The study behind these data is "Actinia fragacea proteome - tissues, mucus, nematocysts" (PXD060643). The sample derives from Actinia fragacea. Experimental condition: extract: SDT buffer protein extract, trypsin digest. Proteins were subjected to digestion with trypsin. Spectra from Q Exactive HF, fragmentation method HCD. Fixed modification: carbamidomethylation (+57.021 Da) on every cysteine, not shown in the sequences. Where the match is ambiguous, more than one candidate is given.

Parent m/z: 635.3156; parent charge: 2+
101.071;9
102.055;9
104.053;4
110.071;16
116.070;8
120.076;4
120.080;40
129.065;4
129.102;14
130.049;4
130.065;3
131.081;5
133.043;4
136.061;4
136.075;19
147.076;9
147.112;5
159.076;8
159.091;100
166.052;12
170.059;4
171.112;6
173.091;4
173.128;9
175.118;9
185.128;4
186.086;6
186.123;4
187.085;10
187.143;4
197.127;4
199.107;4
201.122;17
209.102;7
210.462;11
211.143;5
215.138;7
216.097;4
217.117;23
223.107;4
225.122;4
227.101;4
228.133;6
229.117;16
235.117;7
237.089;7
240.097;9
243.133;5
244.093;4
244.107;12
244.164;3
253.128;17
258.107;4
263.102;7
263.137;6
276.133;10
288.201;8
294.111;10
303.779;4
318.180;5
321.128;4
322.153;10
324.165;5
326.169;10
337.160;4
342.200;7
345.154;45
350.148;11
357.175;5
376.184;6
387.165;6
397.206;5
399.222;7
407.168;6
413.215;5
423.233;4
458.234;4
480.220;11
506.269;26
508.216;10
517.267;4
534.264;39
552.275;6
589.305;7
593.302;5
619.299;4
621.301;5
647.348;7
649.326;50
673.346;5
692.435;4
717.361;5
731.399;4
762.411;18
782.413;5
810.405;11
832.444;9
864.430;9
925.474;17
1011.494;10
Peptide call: TGWYLPEVAHP (confidence 0.99)
Error: -1.8 ppm | Backbone bonds with an ion: 9 of 10 | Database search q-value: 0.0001 | Source protein: Glyoxalase 3-like (LOC116288450, A0A6P8HEU5) | Location: 21-31 | Observed mass: 1268.617 Da | Termini: one end was not made by the enzyme | Order taken from the database: T1-G2
Matched peaks: immonium E = 102.055, immonium H = 110.071, y1 = 116.070, a2 = 131.081, immonium Y = 136.075, b2 = 159.076, immonium W = 159.091, y2-H2O = 235.117, y2 = 253.128, y3 = 324.165, internal-PEV = 326.169, b3 = 345.154, internal-PEVA = 397.206, internal-GWY = 407.168, y4 = 423.233, a4 = 480.220, b4 = 508.216, y5-H2O = 534.264, y5 = 552.275, a5 = 593.302, b5 = 621.301, y6 = 649.326, y7 = 762.411, y8 = 925.474